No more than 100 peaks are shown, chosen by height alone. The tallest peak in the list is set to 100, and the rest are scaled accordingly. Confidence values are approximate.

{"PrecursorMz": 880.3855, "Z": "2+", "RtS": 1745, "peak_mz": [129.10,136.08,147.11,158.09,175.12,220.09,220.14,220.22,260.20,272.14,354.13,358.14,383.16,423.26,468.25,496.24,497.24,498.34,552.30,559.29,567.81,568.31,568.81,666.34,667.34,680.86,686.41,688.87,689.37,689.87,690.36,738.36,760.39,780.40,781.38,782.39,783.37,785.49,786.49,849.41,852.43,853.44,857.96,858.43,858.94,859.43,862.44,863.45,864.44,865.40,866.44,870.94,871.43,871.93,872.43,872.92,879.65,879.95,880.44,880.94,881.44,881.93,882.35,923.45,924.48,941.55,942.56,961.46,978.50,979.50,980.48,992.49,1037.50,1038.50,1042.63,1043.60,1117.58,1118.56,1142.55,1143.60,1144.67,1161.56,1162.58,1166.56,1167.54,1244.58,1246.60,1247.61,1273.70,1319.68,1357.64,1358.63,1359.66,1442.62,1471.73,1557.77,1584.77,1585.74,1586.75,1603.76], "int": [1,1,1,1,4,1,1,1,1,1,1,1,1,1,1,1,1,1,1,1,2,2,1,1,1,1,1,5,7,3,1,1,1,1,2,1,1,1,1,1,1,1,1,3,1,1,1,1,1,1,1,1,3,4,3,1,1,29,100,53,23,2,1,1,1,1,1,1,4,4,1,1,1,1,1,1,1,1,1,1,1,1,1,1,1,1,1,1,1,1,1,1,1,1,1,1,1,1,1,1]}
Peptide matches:
  ESTEM[+15.9949]ENAWNEYLK 0.90
Molecular formula: C75H110N18O29S
Theoretical neutral mass: 1758.7407 Da
Mass error: +9.0 ppm
Bond coverage: 10 of 13
From protein: Pleckstrin homology domain-containing family A member 7 (PLEKHA7, Q6IQ23)
Taxon: Homo sapiens
Neutral mass: 1758.756 Da
Annotated peaks: y1-H2O (129.10); imm Y (136.08); y1 (147.11); y2 (260.20); y3 (423.26); y4 (552.30); y5 (666.34); y5 isotope (667.34); y6 (852.43); y6 isotope (853.44); y7 (923.45); y8 (1037.50); y8 isotope (1038.50); y9 (1166.56); y11 (1442.62)

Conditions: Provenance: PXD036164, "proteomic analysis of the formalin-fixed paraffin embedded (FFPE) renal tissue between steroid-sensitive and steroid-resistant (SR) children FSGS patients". Source species: Homo sapiens. Experimental condition: material: kidney biopsy, formalin-fixed paraffin-embedded; clinical group: focal segmental glomerulosclerosis (children). Protease for the digest: trypsin. Precursors were fragmented using HCD; instrument: Q Exactive HF.